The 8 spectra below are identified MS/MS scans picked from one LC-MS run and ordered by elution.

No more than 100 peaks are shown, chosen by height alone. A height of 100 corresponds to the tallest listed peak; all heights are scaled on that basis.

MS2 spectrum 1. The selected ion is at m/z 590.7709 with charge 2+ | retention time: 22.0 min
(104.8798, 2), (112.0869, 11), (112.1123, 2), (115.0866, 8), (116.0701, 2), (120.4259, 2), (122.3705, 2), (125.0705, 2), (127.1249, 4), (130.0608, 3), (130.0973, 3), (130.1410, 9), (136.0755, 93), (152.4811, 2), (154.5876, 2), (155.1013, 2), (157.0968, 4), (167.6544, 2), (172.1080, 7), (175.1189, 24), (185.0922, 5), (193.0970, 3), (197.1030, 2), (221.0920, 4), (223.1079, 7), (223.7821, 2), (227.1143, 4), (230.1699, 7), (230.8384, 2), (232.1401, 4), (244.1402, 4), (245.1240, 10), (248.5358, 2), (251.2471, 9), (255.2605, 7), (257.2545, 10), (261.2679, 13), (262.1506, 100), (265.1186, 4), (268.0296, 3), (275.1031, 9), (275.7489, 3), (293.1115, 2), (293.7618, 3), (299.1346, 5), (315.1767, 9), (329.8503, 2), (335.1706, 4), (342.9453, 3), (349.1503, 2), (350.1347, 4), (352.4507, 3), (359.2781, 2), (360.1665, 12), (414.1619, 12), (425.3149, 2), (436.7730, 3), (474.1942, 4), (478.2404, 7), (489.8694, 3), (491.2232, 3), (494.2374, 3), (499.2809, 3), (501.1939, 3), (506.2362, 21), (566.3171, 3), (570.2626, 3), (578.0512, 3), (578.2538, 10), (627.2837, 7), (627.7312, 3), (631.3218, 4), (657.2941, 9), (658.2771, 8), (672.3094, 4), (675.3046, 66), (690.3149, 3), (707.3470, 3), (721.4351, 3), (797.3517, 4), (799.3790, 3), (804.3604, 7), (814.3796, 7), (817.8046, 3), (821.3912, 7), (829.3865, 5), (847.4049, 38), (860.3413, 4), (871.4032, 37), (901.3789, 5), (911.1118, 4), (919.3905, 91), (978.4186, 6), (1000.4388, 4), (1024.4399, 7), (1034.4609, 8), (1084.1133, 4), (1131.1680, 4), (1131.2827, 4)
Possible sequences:
- (ac)-SYGRPSNDSR 99%
Monoisotopic mass: 1179.5269 Da | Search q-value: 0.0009 | Stretches of unproven order: S1-Y2
Interpreted peaks: 112.0869 is R-17 immonium | 127.1249 is reporter ion | 130.1410 is reporter ion | 136.0755 is Y immonium | 157.0968 is int. PS-28 | 175.1189 is y1 | 185.0922 is int. PS | 193.0970 is int. YG-28 | 221.0920 is int. YG | 244.1402 is y2-18 | 245.1240 is y2-17 | 262.1506 is y2 | 265.1186 is a2 | 275.1031 is b2-18 | 293.1115 is b2 | 299.1346 is int. PSN | 350.1347 is b3 | 414.1619 is int. PSND | 474.1942 is y4-17 | 478.2404 is a4 | 491.2232 is y4 | 501.1939 is int. PSNDS | 506.2362 is b4 | 578.2538 is y5 | 657.2941 is y6-18 | 658.2771 is y6-17 | 672.3094 is b6-18 | 675.3046 is y6 | 690.3149 is b6 | 804.3604 is b7 | 814.3796 is y7-17 | 871.4032 is y8-17 | 901.3789 is b8-18 | 919.3905 is b8 | 1034.4609 is y9-17

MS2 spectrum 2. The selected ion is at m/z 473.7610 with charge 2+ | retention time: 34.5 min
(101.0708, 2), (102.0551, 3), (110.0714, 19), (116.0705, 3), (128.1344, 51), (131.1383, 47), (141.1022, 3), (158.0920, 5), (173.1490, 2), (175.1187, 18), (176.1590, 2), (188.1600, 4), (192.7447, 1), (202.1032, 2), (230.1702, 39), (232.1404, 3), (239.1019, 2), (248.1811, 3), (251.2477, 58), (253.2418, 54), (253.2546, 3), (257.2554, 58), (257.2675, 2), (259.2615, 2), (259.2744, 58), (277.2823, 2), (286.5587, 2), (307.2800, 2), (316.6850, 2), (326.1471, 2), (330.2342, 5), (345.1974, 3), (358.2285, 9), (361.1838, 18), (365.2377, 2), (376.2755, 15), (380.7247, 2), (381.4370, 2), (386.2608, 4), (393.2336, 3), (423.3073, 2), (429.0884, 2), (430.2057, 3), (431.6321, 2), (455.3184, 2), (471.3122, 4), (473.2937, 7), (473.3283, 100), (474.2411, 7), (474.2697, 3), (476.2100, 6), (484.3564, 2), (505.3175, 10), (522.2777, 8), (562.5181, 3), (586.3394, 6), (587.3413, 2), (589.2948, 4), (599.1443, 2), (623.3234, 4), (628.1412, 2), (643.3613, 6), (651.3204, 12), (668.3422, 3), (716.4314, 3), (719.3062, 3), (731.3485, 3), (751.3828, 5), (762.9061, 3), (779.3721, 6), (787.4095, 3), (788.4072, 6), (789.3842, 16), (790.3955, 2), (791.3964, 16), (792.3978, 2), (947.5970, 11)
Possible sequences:
- (tmt)-AGIDGER 90%
Monoisotopic mass: 945.5082 Da | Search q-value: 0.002 | Stretches of unproven order: A1-G2
Interpreted peaks: 102.0551 is E immonium | 128.1344 is reporter ion | 131.1383 is reporter ion | 158.0920 is y1-17 | 175.1187 is y1 | 230.1702 is intact tag | 330.2342 is a2 | 358.2285 is b2 | 361.1838 is y3 | 471.3122 is b3 | 476.2100 is y4 | 586.3394 is b4 | 587.3413 is b4 isotope | 589.2948 is y5 | 643.3613 is b5

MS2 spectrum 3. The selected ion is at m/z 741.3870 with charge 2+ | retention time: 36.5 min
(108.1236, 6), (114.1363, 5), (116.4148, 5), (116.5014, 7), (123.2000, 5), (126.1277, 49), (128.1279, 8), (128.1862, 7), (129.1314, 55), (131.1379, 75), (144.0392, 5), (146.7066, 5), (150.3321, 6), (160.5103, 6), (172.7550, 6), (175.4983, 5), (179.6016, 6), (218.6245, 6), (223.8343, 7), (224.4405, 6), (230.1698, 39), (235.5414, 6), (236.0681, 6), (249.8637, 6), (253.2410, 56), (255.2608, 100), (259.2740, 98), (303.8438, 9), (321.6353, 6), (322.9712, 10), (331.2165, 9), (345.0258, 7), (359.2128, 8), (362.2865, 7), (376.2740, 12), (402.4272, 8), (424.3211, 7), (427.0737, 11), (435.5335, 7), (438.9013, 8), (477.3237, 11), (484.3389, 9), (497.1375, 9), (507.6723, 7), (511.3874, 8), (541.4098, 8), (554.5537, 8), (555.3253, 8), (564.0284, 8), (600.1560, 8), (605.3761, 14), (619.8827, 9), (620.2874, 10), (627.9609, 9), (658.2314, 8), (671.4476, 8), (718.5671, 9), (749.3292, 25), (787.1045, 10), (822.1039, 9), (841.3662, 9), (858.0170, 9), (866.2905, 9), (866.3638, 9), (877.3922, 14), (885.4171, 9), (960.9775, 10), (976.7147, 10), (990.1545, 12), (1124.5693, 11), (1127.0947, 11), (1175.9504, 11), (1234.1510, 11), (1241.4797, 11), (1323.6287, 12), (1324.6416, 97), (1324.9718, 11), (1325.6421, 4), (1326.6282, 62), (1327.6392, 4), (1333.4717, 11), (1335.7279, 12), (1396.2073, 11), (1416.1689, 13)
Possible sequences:
- (tmt)-ETC(cam)EQQTK(tmt) 90%
Monoisotopic mass: 1480.7597 Da | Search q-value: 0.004 | Stretches of unproven order: T2-C3
Interpreted peaks: 126.1277 is reporter ion | 128.1279 is reporter ion | 129.1314 is reporter ion | 131.1379 is reporter ion | 230.1698 is intact tag | 331.2165 is a1 | 359.2128 is b1 | 376.2740 is y1 | 477.3237 is y2 | 605.3761 is y3 | 620.2874 is b3 | 749.3292 is b4 | 877.3922 is b5

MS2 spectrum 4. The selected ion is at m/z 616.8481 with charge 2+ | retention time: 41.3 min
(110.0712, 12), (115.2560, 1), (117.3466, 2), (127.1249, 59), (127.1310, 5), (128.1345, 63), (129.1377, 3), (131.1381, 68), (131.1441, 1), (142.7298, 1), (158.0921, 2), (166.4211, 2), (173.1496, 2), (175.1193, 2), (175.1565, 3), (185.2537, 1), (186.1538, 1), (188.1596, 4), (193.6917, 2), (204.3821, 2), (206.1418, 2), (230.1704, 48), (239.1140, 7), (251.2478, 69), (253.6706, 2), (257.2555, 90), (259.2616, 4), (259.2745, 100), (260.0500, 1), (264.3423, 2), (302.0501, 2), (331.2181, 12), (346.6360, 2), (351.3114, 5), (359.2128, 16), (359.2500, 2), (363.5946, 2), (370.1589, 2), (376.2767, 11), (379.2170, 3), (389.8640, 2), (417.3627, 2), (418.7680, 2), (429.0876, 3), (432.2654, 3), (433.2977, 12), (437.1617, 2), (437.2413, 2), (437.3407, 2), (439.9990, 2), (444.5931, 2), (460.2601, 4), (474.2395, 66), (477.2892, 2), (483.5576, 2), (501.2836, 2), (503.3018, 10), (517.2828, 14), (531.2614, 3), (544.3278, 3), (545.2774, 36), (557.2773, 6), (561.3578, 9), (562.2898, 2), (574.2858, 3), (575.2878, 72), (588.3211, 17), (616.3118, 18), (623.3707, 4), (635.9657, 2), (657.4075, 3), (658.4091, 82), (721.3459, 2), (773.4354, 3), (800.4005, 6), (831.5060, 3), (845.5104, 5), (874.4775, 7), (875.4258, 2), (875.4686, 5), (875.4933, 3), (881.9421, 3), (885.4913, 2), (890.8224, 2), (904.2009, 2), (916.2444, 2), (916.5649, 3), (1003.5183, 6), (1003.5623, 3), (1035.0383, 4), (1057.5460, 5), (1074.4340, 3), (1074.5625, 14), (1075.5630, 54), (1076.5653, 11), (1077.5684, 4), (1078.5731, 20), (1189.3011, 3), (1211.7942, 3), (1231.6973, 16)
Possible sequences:
- (tmt)-ETDPQGK(tmt) 98%
Monoisotopic mass: 1231.6814 Da | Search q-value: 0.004 | Stretches of unproven order: none
Interpreted peaks: 127.1249 is reporter ion | 127.1310 is reporter ion | 128.1345 is reporter ion | 129.1377 is reporter ion | 131.1381 is reporter ion | 131.1441 is reporter ion | 230.1704 is intact tag | 331.2181 is a1 | 359.2128 is b1 | 359.2500 is y1-17 | 376.2767 is y1 | 432.2654 is a2 | 433.2977 is y2 | 460.2601 is b2 | 544.3278 is y3-17 | 557.2773 is b3-18 | 561.3578 is y3 | 575.2878 is b3 | 658.4091 is y4 | 773.4354 is y5 | 800.4005 is b5 | 874.4775 is y6

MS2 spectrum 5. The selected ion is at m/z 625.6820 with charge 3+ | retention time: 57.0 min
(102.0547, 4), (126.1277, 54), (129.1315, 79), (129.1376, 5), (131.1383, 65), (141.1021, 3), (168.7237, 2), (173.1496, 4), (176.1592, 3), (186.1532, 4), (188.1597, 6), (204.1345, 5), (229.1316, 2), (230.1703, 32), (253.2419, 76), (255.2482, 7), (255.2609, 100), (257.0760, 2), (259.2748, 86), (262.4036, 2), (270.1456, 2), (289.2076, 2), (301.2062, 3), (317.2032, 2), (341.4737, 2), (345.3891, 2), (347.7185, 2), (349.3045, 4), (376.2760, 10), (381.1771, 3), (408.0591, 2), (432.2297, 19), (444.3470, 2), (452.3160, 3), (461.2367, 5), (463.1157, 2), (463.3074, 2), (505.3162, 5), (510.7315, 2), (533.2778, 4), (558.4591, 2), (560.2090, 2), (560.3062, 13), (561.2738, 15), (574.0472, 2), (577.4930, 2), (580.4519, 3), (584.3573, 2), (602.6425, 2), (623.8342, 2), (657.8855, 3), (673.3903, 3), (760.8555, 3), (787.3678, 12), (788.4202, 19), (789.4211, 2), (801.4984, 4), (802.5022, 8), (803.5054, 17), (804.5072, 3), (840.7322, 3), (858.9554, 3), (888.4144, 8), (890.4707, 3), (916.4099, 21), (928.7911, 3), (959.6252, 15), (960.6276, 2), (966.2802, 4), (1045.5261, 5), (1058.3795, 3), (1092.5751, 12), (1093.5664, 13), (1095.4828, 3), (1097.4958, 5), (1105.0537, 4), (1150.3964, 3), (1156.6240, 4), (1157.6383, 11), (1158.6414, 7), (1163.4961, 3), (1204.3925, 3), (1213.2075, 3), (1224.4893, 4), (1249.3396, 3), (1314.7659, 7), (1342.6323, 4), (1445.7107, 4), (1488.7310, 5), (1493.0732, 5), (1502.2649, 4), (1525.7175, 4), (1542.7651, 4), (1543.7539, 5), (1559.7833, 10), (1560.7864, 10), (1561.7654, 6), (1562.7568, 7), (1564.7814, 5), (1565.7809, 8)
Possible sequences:
- (tmt)-SDEPEEPK(tmt)EK(tmt) 90%
Monoisotopic mass: 1874.0242 Da | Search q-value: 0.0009 | Stretches of unproven order: P4-E5, P7-K8
Interpreted peaks: 102.0547 is E immonium | 126.1277 is reporter ion | 129.1315 is reporter ion | 129.1376 is reporter ion | 131.1383 is reporter ion | 230.1703 is intact tag | 289.2076 is a1 | 317.2032 is b1 | 376.2760 is y1 | 432.2297 is b2 | 505.3162 is y2 | 533.2778 is a3 | 561.2738 is b3 | 657.8855 is y7^2+ | 787.3678 is b5 | 888.4144 is a6 | 916.4099 is b6 | 959.6252 is y4 | 960.6276 is y4 isotope | 1314.7659 is y7

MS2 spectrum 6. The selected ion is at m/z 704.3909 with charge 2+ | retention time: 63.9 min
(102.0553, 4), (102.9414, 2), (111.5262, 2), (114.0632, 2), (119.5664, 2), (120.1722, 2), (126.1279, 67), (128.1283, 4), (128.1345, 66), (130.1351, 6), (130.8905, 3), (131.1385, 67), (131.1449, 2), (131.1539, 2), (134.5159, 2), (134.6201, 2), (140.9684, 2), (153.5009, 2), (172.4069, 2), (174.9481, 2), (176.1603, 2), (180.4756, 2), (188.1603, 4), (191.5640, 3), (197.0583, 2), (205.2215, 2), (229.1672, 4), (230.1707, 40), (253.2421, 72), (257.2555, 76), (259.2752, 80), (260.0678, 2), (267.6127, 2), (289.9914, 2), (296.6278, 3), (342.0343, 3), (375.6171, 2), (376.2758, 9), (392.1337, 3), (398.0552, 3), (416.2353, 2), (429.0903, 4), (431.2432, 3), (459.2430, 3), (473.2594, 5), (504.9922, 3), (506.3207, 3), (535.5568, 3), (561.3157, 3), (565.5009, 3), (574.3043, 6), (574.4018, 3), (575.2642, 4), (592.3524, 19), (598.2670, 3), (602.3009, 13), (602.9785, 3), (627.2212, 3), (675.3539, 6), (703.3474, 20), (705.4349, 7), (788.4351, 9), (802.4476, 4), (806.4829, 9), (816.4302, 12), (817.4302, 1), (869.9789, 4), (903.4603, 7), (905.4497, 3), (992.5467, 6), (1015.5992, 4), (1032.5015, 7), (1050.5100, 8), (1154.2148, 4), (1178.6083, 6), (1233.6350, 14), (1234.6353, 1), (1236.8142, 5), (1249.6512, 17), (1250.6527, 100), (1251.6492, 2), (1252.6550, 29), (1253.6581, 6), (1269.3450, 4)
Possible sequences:
- (tmt)-GEGETISEK(tmt) 90%
Monoisotopic mass: 1406.7659 Da | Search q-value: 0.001 | Stretches of unproven order: G1-E2, T5-I6
Interpreted peaks: 102.0553 is E immonium | 126.1279 is reporter ion | 128.1283 is reporter ion | 128.1345 is reporter ion | 130.1351 is reporter ion | 131.1385 is reporter ion | 131.1449 is reporter ion | 230.1707 is intact tag | 376.2758 is y1 | 416.2353 is b2 | 473.2594 is b3 | 574.3043 is a4 | 592.3524 is y3 | 602.3009 is b4 | 788.4351 is a6 | 806.4829 is y5 | 816.4302 is b6 | 817.4302 is b6 isotope | 903.4603 is b7 | 992.5467 is y7 | 1032.5015 is b8

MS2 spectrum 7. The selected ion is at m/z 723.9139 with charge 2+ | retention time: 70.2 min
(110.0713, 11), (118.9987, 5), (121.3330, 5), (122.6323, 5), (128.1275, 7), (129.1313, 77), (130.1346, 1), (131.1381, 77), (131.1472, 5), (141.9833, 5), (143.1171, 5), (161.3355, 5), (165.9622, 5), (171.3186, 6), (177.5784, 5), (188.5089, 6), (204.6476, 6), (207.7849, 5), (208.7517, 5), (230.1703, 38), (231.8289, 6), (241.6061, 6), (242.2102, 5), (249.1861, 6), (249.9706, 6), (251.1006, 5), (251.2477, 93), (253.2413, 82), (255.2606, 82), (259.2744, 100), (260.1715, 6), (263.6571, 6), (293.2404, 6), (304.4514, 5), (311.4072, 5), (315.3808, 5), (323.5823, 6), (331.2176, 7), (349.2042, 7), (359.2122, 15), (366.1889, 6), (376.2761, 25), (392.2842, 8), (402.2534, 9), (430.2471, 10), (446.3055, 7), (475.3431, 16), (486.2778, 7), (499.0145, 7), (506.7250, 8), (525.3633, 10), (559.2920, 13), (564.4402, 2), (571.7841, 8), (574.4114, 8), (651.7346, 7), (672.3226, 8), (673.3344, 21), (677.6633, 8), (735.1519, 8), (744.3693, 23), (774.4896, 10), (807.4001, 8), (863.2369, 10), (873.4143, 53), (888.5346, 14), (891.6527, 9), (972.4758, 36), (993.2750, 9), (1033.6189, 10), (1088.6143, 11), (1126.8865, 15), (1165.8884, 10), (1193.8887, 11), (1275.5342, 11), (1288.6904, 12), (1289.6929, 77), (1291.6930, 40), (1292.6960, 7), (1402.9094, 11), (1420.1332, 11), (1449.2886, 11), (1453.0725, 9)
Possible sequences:
- (tmt)-EAENAEVVK(tmt) 99%
Monoisotopic mass: 1445.8132 Da | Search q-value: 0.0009 | Stretches of unproven order: none
Interpreted peaks: 128.1275 is reporter ion | 129.1313 is reporter ion | 130.1346 is reporter ion | 131.1381 is reporter ion | 131.1472 is reporter ion | 230.1703 is intact tag | 331.2176 is a1 | 359.2122 is b1 | 376.2761 is y1 | 402.2534 is a2 | 430.2471 is b2 | 475.3431 is y2 | 559.2920 is b3 | 574.4114 is y3 | 673.3344 is b4 | 744.3693 is b5 | 774.4896 is y5 | 873.4143 is b6 | 888.5346 is y6 | 972.4758 is b7 | 1088.6143 is y8

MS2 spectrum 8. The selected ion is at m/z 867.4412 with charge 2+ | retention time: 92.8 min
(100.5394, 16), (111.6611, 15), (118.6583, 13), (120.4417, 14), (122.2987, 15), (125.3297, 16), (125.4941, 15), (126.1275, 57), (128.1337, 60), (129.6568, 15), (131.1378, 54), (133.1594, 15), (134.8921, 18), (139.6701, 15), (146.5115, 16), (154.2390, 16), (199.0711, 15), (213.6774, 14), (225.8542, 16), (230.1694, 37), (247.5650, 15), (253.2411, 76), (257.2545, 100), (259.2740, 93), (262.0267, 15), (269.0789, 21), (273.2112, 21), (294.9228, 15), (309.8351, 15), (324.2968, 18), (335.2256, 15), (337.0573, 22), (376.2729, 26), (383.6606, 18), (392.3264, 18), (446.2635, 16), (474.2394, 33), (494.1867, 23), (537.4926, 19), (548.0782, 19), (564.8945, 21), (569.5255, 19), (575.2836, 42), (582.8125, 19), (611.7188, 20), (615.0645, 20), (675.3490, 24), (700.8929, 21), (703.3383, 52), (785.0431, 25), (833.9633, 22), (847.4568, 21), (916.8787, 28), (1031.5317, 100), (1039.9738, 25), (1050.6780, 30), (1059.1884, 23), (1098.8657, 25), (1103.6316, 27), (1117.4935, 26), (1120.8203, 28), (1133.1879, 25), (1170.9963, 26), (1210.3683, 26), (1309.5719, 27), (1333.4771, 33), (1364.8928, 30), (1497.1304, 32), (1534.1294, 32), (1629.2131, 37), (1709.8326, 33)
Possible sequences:
- (tmt)-DETQPGGEWEK(tmt) 90%
Monoisotopic mass: 1732.8674 Da | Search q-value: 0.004 | Stretches of unproven order: D1-E2, P5-E10
Interpreted peaks: 126.1275 is reporter ion | 128.1337 is reporter ion | 131.1378 is reporter ion | 230.1694 is intact tag | 376.2729 is y1 | 474.2394 is b2 | 575.2836 is b3 | 675.3490 is a4 | 703.3383 is b4 | 1031.5317 is y7

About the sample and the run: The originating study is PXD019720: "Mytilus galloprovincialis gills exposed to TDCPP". In terms of species, the sample is from Mytilus galloprovincialis. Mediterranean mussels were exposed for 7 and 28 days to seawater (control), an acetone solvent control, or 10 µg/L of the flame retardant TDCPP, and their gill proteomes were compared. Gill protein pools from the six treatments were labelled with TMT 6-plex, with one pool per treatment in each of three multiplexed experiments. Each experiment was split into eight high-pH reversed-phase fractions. Sample conditions: run type: fraction series; material: gills; mixed conditions: control, solvent control (acetone) and TDCPP 10 µg/L at 7 and 28 days; extract: high pH reversed-phase peptide fraction; fraction: fraction 1. Enzyme used for proteolysis: trypsin. The instrument was LTQ Orbitrap Elite.